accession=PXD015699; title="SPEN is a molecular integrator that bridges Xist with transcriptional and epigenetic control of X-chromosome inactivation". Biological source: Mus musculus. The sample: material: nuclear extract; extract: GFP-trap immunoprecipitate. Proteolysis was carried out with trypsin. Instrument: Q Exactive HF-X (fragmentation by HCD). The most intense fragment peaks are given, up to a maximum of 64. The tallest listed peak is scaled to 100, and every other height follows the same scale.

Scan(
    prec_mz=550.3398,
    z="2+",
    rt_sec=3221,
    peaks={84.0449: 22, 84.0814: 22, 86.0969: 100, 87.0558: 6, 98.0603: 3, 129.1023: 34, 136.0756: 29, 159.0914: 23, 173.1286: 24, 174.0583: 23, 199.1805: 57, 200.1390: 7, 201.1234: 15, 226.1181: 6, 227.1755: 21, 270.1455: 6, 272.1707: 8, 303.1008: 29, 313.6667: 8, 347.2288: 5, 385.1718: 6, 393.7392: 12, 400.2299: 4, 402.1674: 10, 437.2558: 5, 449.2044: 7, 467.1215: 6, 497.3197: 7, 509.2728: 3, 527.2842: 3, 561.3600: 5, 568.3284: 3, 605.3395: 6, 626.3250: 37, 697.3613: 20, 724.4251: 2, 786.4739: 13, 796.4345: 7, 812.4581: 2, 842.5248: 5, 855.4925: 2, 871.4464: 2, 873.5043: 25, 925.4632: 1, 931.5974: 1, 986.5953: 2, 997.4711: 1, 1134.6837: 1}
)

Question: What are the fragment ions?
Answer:
mz,ion
86.0969,L/I immonium
199.1805,a2
129.1023,y1-H2O
873.5043,y8
84.0449,Q-NH3 immonium
84.0814,K-NH3 immonium
227.1755,b2
786.4739,y7
393.7392,y7²⁺
561.3600,y5
437.2558,y8²⁺
347.2288,y3
527.2842,int PQTLS
855.4925,y8-H2O
986.5953,y9

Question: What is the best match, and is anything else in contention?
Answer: LISPQTLSIK
Conf.: very strong, 99%

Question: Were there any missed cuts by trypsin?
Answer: Zero.